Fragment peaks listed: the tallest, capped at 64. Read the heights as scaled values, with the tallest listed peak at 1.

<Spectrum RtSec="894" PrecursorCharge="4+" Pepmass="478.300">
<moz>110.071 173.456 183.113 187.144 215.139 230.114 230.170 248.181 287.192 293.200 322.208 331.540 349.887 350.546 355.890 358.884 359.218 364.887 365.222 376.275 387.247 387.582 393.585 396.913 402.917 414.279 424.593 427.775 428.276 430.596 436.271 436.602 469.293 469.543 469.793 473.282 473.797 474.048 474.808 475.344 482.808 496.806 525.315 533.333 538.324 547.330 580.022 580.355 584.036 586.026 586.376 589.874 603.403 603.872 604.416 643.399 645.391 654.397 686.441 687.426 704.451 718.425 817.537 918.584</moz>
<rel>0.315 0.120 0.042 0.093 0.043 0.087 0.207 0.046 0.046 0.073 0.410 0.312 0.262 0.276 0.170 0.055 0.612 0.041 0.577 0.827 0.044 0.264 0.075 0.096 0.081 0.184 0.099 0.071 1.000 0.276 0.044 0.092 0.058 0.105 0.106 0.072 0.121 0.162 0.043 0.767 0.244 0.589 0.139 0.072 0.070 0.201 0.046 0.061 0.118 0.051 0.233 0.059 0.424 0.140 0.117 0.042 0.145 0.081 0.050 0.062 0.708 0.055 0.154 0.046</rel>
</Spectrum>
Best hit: [+229.1629]-GPNK[+229.1629]HTLTQVK[+229.1629]
Probability: 99%
Elemental formula: C77[13C]12H151N20[15N]3O22 | Calculated mass: 1909.1718 Da | Explained intensity: 63% | Bond coverage: 8 of 10 | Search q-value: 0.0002 | From protein: T-complex protein 1 subunit zeta-2 (CCT6B, Q92526) | Residues: 378-388
Identified fragments:
376.275 y1
475.344 y2
603.403 y3
704.451 y4
817.537 y5
918.584 y6
287.192 b1
428.276 b4++
496.806 b5++
331.540 b5+++
547.330 b6++
365.222 b6+++
603.872 b7++
402.917 b7+++
654.397 b8++
436.602 b8+++
718.425 b9++
586.376 y3-NH3
686.441 y4-H2O
687.426 y4-NH3
538.324 b6-H2O++
645.391 b8-H2O++
473.797 p-H2O++++
474.048 p-NH3++++
187.144 internal-TL-CO
215.139 internal-TL
230.114 internal-TQ
110.071 imm. H
230.170 intact tag

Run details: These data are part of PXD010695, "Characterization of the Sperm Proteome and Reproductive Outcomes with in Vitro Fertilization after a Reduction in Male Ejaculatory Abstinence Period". The biological source of the sample is Homo sapiens. Conditions of this sample: material: sperm from semen; clinical group: normal. Peptides were generated by digestion with trypsin. The spectra come from Orbitrap Fusion, and fragmentation was by HCD.